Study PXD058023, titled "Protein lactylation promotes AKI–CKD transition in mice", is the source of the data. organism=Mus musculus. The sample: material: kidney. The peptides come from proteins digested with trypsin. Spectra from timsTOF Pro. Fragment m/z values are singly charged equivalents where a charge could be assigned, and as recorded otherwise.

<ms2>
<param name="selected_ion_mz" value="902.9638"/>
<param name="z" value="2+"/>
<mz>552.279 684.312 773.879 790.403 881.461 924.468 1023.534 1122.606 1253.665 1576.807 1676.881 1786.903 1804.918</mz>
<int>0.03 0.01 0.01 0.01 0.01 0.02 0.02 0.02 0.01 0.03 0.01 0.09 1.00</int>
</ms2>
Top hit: EVHK[+58.0055]MVVDSAYEVIK (tentative, 40%)
Ion assignments: 552.279 -> b(4), 881.461 -> b(7), 924.468 -> y(8), 1023.534 -> y(9), 1122.606 -> y(10), 1576.807 -> y(13), 1804.918 -> parent